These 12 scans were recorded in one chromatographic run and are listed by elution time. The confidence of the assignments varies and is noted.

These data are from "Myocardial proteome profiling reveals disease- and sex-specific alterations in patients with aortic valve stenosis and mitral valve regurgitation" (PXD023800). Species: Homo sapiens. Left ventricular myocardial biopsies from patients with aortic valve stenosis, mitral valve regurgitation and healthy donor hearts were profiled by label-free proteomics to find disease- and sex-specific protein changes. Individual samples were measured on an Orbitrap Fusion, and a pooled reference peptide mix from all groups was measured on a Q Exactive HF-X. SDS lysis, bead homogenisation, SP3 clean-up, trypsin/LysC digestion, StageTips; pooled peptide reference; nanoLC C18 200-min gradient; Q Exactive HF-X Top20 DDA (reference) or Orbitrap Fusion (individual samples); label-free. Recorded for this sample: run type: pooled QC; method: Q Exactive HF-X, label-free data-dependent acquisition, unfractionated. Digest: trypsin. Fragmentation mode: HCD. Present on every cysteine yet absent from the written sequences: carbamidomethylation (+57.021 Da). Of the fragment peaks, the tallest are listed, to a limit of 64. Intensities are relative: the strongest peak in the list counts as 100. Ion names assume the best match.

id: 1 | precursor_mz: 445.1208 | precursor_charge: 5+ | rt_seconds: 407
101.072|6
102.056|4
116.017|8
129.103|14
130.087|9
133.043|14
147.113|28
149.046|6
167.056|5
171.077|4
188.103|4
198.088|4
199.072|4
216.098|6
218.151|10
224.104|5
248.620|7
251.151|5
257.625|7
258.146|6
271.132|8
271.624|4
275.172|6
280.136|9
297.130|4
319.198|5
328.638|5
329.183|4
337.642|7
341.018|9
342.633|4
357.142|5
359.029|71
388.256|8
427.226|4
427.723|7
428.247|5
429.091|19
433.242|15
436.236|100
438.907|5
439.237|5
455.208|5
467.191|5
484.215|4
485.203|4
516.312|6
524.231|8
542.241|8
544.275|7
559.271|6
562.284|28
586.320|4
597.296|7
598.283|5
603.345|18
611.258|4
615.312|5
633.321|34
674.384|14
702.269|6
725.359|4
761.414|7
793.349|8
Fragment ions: no assignments
Putative IDs: no reliable match
A peptide near this m/z would explain some peaks: IHM(ox)GSCAENTAK, charge 3, m/z 445.53; its peaks: 147.113 -> y1, 218.151 -> y2, 251.151 -> b2, 319.198 -> y3, 433.242 -> y4, 455.208 -> b4, 542.241 -> b5, 562.284 -> y5, 633.321 -> y6, 702.269 -> b6, 793.349 -> y7

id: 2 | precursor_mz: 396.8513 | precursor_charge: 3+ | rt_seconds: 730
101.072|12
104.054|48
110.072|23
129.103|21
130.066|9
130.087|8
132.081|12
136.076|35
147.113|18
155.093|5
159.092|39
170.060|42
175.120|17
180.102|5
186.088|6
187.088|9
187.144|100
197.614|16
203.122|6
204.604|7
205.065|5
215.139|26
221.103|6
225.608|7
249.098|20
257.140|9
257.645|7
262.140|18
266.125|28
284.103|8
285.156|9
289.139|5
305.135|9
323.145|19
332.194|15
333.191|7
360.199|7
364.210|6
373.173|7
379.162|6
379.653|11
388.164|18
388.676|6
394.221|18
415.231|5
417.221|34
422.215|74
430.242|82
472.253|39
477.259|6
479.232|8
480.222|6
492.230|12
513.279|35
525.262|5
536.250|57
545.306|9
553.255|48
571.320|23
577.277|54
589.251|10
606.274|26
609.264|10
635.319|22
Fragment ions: 136.076 -> immonium Y, 417.221 -> y4, 110.072 -> immonium H, 175.120 -> y1, 609.264 -> b6, 305.135 -> b6 2+, 360.199 -> y3, 480.222 -> b5
Putative IDs:
1) VDHAGEYGANR (prob. 0.60)

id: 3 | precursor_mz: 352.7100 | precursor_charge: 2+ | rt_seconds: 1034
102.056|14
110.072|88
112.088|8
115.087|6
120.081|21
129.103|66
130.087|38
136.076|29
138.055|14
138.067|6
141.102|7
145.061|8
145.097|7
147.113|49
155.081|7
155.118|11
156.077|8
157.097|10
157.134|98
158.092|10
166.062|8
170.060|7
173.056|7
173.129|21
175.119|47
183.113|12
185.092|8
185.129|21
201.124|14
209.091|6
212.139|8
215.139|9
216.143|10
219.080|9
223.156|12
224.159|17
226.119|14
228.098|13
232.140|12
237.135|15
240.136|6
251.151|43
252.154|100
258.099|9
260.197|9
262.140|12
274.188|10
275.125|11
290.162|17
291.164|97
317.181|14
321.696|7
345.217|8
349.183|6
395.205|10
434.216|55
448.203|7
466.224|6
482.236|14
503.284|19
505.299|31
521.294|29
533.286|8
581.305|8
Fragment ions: no assignments
Putative IDs: unknown

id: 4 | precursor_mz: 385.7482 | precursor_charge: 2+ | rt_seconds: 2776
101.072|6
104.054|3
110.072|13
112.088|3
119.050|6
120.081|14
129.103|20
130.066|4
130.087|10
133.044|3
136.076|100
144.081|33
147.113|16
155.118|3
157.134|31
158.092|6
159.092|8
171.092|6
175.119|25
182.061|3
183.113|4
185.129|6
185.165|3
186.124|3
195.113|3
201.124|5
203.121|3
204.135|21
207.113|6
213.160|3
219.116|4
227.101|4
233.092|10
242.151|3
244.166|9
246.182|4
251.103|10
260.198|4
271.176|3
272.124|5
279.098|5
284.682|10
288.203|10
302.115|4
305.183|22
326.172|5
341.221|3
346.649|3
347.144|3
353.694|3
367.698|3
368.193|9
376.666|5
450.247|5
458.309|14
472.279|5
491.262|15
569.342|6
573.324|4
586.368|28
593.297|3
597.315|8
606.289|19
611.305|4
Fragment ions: no assignments
Putative IDs: no peptide assigned

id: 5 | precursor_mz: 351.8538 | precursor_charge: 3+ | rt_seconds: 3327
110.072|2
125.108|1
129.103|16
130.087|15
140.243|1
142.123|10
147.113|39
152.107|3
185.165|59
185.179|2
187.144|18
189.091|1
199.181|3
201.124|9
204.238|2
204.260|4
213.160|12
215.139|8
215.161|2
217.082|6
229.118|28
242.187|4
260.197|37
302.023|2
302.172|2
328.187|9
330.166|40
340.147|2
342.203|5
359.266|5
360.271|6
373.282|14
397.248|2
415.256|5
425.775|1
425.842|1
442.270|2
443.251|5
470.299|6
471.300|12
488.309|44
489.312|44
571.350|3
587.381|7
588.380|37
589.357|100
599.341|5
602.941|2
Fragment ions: no assignments
Putative IDs: unknown

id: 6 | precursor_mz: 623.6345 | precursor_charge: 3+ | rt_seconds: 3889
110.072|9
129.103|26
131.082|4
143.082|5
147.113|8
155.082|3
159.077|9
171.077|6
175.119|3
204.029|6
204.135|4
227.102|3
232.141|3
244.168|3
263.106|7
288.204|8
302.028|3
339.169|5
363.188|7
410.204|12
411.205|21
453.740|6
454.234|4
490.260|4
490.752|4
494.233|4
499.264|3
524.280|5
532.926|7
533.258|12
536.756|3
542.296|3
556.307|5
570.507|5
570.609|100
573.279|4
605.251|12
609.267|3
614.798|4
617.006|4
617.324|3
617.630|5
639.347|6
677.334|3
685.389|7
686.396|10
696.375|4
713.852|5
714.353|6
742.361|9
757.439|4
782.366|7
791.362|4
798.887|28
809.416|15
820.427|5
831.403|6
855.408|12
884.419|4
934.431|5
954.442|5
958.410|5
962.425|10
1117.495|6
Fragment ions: no assignments
Putative IDs: unidentified

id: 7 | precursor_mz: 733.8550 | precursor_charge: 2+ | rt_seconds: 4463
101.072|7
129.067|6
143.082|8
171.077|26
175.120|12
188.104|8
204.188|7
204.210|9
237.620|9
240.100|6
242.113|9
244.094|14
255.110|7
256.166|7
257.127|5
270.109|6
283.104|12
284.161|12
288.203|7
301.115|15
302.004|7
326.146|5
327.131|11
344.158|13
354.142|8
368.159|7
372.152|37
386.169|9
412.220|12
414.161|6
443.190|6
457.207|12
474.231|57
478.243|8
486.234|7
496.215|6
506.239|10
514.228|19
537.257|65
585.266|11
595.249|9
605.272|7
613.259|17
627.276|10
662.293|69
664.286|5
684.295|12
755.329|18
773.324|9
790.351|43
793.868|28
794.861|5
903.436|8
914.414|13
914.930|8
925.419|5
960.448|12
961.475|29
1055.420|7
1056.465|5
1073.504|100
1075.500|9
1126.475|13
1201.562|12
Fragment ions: no assignments
Putative IDs: unassigned

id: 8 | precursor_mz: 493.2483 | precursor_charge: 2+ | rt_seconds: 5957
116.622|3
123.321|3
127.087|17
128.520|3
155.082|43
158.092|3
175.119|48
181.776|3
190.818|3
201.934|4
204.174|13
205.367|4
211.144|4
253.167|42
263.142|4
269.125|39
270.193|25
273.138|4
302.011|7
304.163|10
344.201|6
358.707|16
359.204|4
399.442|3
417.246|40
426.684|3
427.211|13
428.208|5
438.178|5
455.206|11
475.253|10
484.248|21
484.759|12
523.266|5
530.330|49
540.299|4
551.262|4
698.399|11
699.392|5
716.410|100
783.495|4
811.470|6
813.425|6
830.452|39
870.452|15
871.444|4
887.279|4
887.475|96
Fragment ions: 175.119 -> y1, 155.082 -> b2, 417.246 -> y3, 127.087 -> a2, 427.211 -> a4, 455.206 -> b4, 304.163 -> y2, 438.178 -> b4-NH3, 158.092 -> y1-NH3
Putative IDs:
1) GPWNNLER (prob. 0.70)

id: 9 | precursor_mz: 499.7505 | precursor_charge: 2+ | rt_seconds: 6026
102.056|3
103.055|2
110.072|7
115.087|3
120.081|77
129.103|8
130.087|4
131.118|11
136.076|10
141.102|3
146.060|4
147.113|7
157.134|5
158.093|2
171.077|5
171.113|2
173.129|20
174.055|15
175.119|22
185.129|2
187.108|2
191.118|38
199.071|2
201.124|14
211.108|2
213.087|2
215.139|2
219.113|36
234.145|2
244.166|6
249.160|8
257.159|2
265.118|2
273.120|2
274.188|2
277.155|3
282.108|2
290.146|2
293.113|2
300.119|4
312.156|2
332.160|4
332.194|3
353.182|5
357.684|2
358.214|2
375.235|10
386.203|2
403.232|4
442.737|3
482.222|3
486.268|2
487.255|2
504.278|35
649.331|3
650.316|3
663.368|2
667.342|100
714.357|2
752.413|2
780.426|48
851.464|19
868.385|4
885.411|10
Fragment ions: no assignments
Putative IDs: unknown

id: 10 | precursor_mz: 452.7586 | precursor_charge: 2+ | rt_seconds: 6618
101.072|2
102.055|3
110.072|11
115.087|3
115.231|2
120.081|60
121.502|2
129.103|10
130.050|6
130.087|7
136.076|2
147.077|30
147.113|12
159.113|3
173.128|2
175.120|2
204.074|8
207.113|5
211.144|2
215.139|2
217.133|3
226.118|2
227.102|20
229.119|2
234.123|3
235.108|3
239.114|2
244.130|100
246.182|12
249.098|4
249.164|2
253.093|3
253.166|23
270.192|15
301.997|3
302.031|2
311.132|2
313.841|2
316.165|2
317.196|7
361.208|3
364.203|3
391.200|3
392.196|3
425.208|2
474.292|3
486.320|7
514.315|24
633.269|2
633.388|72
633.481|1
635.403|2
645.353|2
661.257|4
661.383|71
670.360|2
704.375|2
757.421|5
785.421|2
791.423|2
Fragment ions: no assignments
Putative IDs: unidentified

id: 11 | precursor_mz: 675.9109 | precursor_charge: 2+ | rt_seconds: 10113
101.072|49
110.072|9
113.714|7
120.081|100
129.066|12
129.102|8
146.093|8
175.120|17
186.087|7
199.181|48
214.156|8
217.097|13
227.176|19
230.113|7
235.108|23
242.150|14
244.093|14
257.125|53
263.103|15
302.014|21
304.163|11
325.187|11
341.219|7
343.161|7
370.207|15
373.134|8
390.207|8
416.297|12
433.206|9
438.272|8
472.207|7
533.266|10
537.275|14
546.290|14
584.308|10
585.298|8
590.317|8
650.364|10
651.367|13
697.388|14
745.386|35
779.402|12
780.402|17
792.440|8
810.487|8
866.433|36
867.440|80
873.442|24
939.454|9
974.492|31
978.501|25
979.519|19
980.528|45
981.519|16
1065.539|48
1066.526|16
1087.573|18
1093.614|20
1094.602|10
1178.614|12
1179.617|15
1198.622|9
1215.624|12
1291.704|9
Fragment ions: no assignments
Putative IDs: unassigned
A peptide near this m/z would explain some peaks: AGQLLSELFTNR, charge 2, m/z 674.87; its peaks: 129.066 -> b2, 175.120 -> y1, 257.125 -> b3, 370.207 -> b4, 390.207 -> y3, 537.275 -> y4, 650.364 -> y5, 779.402 -> y6, 866.433 -> y7, 979.519 -> y8

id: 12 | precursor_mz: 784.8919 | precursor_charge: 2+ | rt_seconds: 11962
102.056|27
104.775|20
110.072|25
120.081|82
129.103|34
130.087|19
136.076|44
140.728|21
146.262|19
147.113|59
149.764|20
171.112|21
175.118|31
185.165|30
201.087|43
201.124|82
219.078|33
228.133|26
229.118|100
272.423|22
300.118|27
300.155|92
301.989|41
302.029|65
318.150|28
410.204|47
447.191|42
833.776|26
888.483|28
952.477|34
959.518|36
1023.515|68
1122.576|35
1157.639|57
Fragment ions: 229.118 -> b2, 300.155 -> b3, 201.124 -> a2, 1023.515 -> y9, 147.113 -> y1, 447.191 -> b4, 959.518 -> y9-CH4SO, 1122.576 -> y10, 129.103 -> y1-H2O, 952.477 -> y8, 888.483 -> y8-CH4SO, 318.150 -> internal AM(ox)V, 130.087 -> y1-NH3
Putative IDs:
1) DLAM(ox)VASDMM(ox)VLLK (prob. 0.50)
2) DLAM(ox)VASDM(ox)MVLLK (prob. 0.40)